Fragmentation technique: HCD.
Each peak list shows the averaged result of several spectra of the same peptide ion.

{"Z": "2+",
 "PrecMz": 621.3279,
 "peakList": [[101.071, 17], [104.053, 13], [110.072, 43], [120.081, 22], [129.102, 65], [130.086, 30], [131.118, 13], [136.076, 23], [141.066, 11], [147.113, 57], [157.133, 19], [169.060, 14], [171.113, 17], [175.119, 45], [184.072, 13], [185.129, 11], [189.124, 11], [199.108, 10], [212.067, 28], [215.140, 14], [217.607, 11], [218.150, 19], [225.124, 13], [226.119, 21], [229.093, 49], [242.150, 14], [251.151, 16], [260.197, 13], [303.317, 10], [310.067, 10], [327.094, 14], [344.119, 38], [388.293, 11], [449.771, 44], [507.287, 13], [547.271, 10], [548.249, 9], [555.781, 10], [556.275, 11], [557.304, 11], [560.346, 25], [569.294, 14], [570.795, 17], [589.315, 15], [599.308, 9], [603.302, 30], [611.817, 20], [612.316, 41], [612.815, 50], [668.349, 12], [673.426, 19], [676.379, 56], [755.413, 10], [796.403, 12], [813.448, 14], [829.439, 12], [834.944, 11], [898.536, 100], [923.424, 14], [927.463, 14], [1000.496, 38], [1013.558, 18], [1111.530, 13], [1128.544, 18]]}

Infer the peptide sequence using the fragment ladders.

The precursor has m/z 621.3279 and charge 2+, which gives a neutral mass of 1240.641 Da.

With water plus a proton (19.018) as the starting point, the y ladder from the C-terminus reads:
y1 147.113: +128.095 = K
y2 260.197: +113.084 = L/I
y3 388.293: +128.096 = K
y5 560.346: +172.053 = maybe D + G; order not shown
y6 673.426: +113.080 = L/I
y8 898.536: +225.110 = maybe P + Q; order not shown
y9 1013.558: +115.022 = D
Intact peptide (MH+) less the final y ion: 228.09 = maybe M + P, or N + N; order not shown

b ions in order from the N-terminus, measured from a proton (1.007):
b2 229.093: +228.086 = maybe M + P, or N + N; order not shown
b3 344.119: +115.026 = D

What the steps support is {228.086}D{225.110}L{172.053}KLK; they leave the rest open. Each L may be isoleucine.

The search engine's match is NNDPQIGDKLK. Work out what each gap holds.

- NN: calculated 228.086, observed 228.086
- PQ: calculated 225.111, observed 225.110
- GD: calculated 172.048, observed 172.053
Peptide mass: 1240.641 Da (calculated).

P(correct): 99%
Marked peaks: y(8) (898.536), y(1)-H2O (129.102), y(1) (147.113), p-NH3++ (612.815), b(2) (229.093), y(8)++ (449.771), b(3) (344.119), y(1)-NH3 (130.086), b(2)-NH3 (212.067), y(5) (560.346), y(6) (673.426), y(9) (1013.558), imm(Q) (101.071), b(3)-NH3 (327.094), y(9)++ (507.287), y(2) (260.197), y(3) (388.293)